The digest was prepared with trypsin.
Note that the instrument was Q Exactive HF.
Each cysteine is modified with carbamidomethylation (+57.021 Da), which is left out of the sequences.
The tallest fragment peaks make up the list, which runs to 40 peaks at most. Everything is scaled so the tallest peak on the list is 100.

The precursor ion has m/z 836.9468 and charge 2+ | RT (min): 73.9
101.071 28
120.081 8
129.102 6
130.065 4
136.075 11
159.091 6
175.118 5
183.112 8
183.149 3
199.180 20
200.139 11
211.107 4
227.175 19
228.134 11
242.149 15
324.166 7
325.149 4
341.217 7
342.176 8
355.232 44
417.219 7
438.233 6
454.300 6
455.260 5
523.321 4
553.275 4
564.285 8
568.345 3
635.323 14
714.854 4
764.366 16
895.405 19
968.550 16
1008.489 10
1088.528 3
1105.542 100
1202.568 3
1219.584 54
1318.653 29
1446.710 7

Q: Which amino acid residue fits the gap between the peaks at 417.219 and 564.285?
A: With a residue mass of 147.068, phenylalanine (F) matches the gap of 147.066.

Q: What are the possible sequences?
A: ILQVNPLMEAFGNAR
P(correct): 99%
Runners-up: n/a

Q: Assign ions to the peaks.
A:
1105.54	y10
1219.58	y11
355.23	b3
1318.65	y12
101.07	Q immonium
199.18	a2
895.41	y8
227.18	b2
764.37	y7
242.15	LQ internal
635.32	y6
228.13	QV internal
200.14	QV-CO internal
1008.49	y9
120.08	F immonium
342.18	QVN internal
564.29	y5
341.22	LQV internal
417.22	y4
1446.71	y13
454.30	b4
175.12	y1
455.26	LQVN internal
714.85	y13-H2O^2+
553.28	y10^2+
568.35	b5
1202.57	y11-NH3

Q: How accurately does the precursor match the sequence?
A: m/z (calc) = 836.9456; error = +1.4 ppm.

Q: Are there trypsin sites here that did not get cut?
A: No.